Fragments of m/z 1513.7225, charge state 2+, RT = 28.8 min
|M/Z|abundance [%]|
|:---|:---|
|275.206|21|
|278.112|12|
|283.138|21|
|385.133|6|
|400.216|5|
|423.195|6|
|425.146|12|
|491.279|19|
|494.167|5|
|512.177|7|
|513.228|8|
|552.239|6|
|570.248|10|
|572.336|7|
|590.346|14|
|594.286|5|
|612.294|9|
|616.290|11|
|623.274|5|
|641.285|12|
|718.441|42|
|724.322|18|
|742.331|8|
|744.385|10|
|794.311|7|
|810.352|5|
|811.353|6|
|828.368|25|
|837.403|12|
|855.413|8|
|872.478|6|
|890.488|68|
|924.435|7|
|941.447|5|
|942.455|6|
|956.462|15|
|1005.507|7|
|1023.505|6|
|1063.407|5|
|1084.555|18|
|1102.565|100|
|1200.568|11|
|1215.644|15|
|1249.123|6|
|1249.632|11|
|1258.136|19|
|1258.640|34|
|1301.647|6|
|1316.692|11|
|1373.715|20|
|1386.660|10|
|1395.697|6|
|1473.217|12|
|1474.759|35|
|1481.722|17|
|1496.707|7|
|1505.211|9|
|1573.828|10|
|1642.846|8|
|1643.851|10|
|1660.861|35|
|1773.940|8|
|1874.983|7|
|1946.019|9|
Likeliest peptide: YNM(+15.99)SPGQGTEATISVTGTLPN(+0.98)GDKVTDKK
Assignment confidence: 0.99
Formula: C127H208N34O49S
Calculated mass: 3025.4550 Da
Mass error: -8.1 ppm
Cleavages seen: 20 of 28
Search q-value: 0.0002
Protein's organism: Flavobacterium johnsoniae
Neutral mass: 3025.430 Da
Interpreted peaks: [(1102.57, "y10"), (890.49, "y8"), (718.44, "y6"), (1474.76, "y14"), (1660.86, "y16"), (1258.64, "y25(2+) isotope"), (283.14, "internal-PGQ"), (275.21, "y2"), (1373.72, "y13"), (491.28, "y4"), (1258.14, "y25(2+)"), (1084.56, "y10-H2O"), (1481.72, "p-CH4SO(2+)"), (1215.64, "y11"), (590.35, "y5"), (425.15, "b3"), (278.11, "b2"), (1249.63, "y25-NH3(2+)"), (1316.69, "y12"), (570.25, "internal-PGQGTE"), (1573.83, "y15"), (1643.85, "y16-NH3"), (1505.21, "p-NH3(2+)"), (1946.02, "y19"), (612.29, "internal-PN(+0.98)GDKV"), (1773.94, "y17"), (513.23, "internal-PN(+0.98)GDK"), (1642.85, "y16-H2O"), (1874.98, "y18"), (572.34, "y5-H2O"), (1005.51, "y9"), (794.31, "b7"), (512.18, "b4"), (1301.65, "y26(2+)"), (872.48, "y8-H2O"), (1249.12, "y25-H2O(2+)"), (385.13, "internal-PN(+0.98)GD"), (1063.41, "b10-H2O"), (494.17, "b4-H2O"), (400.22, "internal-GDKV")]

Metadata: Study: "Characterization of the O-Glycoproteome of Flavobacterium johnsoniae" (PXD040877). The sample derives from Flavobacterium johnsoniae UW101. Sample details: strain: UW101; material: soluble fraction; extract: SDS-PAGE gel bands, trypsin digest. Enzymatic digestion was performed using trypsin. The instrument used was Orbitrap Fusion Lumos.